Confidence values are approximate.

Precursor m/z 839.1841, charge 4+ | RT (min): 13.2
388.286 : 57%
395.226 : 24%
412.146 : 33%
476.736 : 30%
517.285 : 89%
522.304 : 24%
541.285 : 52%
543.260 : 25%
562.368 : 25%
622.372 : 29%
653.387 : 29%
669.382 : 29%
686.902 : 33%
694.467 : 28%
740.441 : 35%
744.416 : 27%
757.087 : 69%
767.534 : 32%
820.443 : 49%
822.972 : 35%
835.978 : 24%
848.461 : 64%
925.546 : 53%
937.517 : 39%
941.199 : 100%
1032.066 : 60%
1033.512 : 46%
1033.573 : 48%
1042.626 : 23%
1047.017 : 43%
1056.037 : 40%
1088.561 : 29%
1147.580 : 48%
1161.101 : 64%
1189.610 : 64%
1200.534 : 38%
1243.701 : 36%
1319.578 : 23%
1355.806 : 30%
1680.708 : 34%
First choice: (+304.21)-GLEDGEAGEEEEK(+304.21)EPLPSLDVFLSR - 0.90
PTMs: a TMTpro tag on the N-terminus and a TMTpro tag on K13; Molecular formula: C134[13C]14H235N31[15N]4O52; Mass error: -2.9 ppm; Intensity explained: 32%; Bond coverage: 6 of 24; Protein match: Splicing factor ESS-2 homolog (ESS2, Q96DF8); Organism: Homo sapiens; Observed mass: 3352.707 Da; Order not shown by the fragments: G1-A7, E11-E14, P15-L16, P17-V21, F22-R25
Fragment annotation:
  517.285 y9++
  1161.101 b16++
  1189.610 y18++
  1032.066 y15++
  1033.573 y9
  1033.512 b8
  1047.017 b14-H2O++
  1056.037 b14++
  1243.701 y11
  395.226 internal-PLPS
  522.304 y4

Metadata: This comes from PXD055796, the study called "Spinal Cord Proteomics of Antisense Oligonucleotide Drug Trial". In terms of species, the sample is from Homo sapiens. Digestion was done with trypsin. How were the spectra acquired? On Orbitrap Astral, using HCD.